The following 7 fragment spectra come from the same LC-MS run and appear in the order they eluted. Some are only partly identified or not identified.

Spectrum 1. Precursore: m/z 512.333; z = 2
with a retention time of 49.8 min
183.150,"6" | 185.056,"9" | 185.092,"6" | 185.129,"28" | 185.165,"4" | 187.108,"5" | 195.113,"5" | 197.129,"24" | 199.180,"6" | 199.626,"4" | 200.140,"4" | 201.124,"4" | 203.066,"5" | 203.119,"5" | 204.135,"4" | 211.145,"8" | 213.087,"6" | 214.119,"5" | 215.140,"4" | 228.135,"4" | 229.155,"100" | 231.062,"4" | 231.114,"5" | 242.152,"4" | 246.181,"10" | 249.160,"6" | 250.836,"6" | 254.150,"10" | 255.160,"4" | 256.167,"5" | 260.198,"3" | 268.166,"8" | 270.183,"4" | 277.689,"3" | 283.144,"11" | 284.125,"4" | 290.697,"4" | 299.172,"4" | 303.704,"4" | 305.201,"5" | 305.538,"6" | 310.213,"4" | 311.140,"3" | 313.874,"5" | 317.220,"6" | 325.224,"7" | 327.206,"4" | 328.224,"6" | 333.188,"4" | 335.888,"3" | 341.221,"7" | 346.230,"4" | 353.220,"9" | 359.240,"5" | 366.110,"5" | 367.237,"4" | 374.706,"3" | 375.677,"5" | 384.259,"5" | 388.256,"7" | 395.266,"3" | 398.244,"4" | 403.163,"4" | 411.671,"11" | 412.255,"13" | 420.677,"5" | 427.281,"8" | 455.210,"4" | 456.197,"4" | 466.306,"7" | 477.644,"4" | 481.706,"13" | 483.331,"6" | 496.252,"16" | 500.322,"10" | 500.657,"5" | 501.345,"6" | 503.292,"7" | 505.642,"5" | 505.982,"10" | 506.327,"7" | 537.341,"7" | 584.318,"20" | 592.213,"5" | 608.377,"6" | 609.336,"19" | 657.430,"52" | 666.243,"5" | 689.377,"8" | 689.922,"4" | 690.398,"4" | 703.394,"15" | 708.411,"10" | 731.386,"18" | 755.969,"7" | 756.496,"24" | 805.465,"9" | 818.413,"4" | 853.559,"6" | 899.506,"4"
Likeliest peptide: GIPVGVLAAVK (confident)
Mods: none
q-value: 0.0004
Fragment assignments:
y2-NH3: 229.16
internal-AAV: 242.15
y2: 246.18
internal-PVG: 254.15
internal-VGV: 256.17
b3: 268.17
internal-GVL: 270.18
internal-IPV: 310.21
y3: 317.22
internal-GVLA: 341.22
internal-PVGV: 353.22
b4: 367.24
y4: 388.26
y9 2+: 427.28
internal-PVGVL: 466.31
y5: 501.35
internal-PVGVLA: 537.34
y7: 657.43
y8: 756.50
y9: 853.56

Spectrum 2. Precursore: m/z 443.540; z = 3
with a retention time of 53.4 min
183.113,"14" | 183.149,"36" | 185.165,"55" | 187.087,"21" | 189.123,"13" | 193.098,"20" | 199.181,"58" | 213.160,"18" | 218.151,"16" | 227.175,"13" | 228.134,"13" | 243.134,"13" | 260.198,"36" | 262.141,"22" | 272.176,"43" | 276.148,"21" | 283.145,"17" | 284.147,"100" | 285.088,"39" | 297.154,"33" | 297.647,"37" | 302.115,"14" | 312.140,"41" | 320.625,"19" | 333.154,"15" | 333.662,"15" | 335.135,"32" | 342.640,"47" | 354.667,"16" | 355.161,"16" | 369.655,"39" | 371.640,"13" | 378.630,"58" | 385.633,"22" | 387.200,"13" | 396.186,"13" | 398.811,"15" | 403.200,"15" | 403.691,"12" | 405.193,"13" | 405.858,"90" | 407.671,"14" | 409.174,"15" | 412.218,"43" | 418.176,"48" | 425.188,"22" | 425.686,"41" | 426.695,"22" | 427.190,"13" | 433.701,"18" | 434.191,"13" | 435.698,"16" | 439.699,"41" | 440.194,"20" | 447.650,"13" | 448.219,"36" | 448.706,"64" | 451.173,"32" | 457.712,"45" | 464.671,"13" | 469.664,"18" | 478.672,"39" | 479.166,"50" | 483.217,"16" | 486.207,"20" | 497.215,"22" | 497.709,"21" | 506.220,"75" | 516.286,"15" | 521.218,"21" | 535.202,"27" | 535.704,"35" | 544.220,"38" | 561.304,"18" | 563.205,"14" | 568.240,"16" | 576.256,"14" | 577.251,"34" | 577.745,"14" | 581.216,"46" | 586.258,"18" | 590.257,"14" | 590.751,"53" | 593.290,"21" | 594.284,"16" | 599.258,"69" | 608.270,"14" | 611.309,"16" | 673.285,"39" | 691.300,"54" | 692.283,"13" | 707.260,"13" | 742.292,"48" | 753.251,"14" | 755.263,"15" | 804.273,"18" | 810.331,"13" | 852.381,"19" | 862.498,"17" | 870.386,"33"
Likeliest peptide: IWDSTDALELK plus a calcium ion in place of two protons (+37.947 Da), site not determined (probable)
Fragment assignments:
y2: 260.20
a2: 272.18
y5-H2O 2+: 297.15
y5-NH3 2+: 297.65
y6-H2O 2+: 354.67
y6-NH3 2+: 355.16
a3: 387.20
y7-H2O 2+: 405.19
y3-H2O: 409.17
y3: 427.19
y8-H2O 2+: 448.71
y8 2+: 457.71
y9-H2O 2+: 506.22
y5-NH3: 594.28
y10-H2O 2+: 599.26
y10 2+: 608.27
y5: 611.31

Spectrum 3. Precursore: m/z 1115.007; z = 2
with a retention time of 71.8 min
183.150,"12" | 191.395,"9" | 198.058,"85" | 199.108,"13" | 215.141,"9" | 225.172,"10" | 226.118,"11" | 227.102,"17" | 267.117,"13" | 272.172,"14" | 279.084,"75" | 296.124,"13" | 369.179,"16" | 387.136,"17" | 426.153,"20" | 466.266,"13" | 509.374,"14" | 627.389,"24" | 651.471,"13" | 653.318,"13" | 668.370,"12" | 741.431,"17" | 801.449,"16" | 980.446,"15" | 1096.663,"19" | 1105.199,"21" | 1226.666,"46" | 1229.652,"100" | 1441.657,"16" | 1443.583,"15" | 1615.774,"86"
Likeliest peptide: M[Oxidation]MFSTPC[Carbamidomethyl]EPYEVNPILER (possible); MM[Oxidation]FSTPC[Carbamidomethyl]EPYEVNPILER (possible)
Positional isomers that this scan does not fully resolve.
Fragment assignments (first sequence):
internal-TP: 199.11
internal-EP: 227.10
b2: 279.08
internal-PC[Carbamidomethyl]E: 387.14
b3: 426.15
y5: 627.39
y6: 741.43
y10: 1229.65
y13: 1615.77

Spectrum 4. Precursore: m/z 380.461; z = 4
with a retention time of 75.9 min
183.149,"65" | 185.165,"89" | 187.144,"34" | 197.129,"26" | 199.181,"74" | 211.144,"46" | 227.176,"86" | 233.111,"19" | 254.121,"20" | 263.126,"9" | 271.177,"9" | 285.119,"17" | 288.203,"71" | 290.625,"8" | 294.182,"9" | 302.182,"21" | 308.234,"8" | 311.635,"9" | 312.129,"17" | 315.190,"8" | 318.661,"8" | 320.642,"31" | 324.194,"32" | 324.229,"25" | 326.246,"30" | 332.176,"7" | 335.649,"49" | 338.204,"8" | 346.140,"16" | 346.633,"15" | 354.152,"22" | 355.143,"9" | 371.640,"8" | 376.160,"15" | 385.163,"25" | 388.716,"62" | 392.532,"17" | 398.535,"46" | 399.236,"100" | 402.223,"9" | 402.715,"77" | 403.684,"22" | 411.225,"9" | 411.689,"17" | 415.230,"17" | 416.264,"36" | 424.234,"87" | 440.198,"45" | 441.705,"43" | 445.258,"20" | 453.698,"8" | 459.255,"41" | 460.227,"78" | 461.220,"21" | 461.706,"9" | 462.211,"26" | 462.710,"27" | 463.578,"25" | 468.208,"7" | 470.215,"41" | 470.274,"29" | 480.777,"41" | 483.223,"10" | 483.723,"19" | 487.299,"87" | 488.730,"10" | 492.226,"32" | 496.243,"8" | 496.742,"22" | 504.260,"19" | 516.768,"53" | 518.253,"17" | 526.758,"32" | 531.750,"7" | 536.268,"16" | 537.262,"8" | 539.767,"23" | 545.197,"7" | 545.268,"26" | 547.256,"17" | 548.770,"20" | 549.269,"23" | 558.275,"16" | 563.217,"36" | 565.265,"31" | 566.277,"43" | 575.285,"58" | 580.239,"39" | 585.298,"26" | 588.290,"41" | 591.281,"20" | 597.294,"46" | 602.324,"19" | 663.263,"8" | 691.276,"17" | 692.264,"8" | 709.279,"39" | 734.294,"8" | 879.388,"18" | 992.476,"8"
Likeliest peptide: ILVPLTIEDAQIR with a calcium ion in place of two protons (+37.947 Da) (unlocalised) (probable)
Fragment assignments:
a2: 199.18
b2: 227.18
y2-NH3: 271.18
y2: 288.20
b3-H2O: 308.23
b3: 326.25
y6-H2O 2+: 376.16
y6 2+: 385.16
y3-NH3: 399.24
y3: 416.26
y7 2+: 441.71
y4-NH3: 470.27
y8-H2O 2+: 483.22
y8-NH3 2+: 483.72
y4: 487.30
y8 2+: 492.23
y9-H2O 2+: 539.77
y9 2+: 548.77
y9 2+ 13C: 549.27
y5-NH3: 585.30
y10-H2O 2+: 588.29
y10 2+: 597.29
y5: 602.32

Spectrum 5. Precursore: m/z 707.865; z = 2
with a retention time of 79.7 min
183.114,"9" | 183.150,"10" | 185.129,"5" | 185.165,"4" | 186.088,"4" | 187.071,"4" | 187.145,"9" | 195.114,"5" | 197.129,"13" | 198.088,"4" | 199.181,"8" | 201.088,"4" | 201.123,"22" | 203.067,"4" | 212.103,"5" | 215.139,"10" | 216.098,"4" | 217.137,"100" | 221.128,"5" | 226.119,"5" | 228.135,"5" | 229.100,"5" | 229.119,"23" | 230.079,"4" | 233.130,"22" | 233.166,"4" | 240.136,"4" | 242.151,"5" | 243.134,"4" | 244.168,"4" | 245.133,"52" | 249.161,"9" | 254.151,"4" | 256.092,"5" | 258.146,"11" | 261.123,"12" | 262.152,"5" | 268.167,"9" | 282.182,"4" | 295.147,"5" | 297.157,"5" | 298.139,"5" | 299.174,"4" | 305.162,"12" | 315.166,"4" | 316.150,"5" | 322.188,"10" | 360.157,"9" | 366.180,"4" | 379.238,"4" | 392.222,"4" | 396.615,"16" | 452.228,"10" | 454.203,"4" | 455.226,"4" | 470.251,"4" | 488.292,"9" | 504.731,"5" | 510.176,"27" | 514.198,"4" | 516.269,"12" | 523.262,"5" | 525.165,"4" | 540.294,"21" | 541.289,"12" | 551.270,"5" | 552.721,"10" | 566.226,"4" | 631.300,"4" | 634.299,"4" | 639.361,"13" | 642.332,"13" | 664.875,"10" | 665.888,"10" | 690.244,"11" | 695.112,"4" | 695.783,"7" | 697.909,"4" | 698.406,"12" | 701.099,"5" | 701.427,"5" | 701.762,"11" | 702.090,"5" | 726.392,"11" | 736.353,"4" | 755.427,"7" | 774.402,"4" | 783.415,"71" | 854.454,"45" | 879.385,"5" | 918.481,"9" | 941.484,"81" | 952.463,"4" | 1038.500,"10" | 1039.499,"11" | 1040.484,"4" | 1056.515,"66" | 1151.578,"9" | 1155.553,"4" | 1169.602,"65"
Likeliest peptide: LMLDSAGSVAFFR selected as M+1 (confident)
Mods: none
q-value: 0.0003
Fragment assignments:
internal-SAG-H2O: 198.09
internal-LD-CO: 201.12
internal-DS: 203.07
internal-SAG: 216.10
a2: 217.14
internal-LD: 229.12
internal-SVA-H2O: 240.14
b2: 245.13
internal-SVA: 258.15
internal-FF: 295.15
internal-LDS-H2O: 298.14
y2-NH3: 305.16
internal-AGSV: 315.17
internal-LDS: 316.15
y2: 322.19
internal-MLD: 360.16
internal-AFF: 366.18
y3-NH3: 452.23
y4-NH3: 523.26
y4: 540.29
y5: 639.36
y6: 726.39
y7: 783.42
y8: 854.45
y9: 941.48
y10-H2O: 1038.50
y10-NH3: 1039.50
y10: 1056.52
y11-H2O: 1151.58
y11: 1169.60

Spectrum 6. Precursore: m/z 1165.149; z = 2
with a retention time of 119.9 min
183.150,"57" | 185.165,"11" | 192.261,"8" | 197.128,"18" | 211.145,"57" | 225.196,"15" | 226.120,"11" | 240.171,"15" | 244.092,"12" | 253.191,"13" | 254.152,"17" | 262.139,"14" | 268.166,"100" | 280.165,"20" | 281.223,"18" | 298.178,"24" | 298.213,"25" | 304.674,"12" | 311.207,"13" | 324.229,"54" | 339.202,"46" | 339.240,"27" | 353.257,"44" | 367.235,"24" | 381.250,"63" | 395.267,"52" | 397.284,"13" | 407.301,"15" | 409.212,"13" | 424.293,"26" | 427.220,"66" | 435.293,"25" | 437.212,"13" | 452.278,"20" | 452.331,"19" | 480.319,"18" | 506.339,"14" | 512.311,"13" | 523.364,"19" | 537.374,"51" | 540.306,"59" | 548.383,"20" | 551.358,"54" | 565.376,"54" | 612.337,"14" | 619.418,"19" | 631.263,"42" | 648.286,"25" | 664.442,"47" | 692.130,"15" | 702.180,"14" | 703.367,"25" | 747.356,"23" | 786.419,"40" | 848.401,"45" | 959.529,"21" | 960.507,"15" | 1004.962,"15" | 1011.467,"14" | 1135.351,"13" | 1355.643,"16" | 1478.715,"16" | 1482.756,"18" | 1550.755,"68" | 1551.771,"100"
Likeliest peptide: LVGPLIAIPVTELYTVQEEDK selected as M+2 (probable)
Mods: none
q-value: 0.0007
Fragment assignments:
a2: 185.17
y2: 262.14
a4: 339.24
b4: 367.24
b5: 480.32
y5-NH3: 631.26
y5: 648.29
b7: 664.44
y6: 747.36
y7: 848.40
y8: 1011.47
y13: 1550.76
y13 13C: 1551.77

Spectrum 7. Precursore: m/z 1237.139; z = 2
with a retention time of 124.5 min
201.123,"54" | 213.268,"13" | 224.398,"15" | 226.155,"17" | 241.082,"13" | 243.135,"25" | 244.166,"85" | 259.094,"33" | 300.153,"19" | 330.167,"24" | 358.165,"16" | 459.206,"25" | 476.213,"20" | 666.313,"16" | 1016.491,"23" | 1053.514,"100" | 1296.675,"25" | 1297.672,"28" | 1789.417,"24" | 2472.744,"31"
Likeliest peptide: EISEALKAKGIDM[Oxidation]LDAPVSGGEPK selected as M+2 (possible)
Fragment assignments:
y2-H2O: 226.16
b2: 243.14
y2: 244.17
b3: 330.17
b4: 459.21
y13 2+: 666.31

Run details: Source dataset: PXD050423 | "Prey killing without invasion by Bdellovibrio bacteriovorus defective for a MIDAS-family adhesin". Proteomics of empty E. coli prey bdelloplasts left after predation by a Bdellovibrio bacteriovorus mutant lacking the MIDAS adhesin gene bd0875. The aim was to show that predator proteins secreted during failed invasion remain in the dead prey. A single enriched sample was analysed. The sample: organism: Escherichia coli prey with Bdellovibrio bacteriovorus predator; strain: B. bacteriovorus HD100 Δbd0875 on E. coli S17-1; material: empty bdelloplasts enriched by Percoll gradient; genotype: predator deletion of bd0875 (MIDAS adhesin). The peptides come from proteins digested with trypsin. Instrument and fragmentation method: Q Exactive, HCD.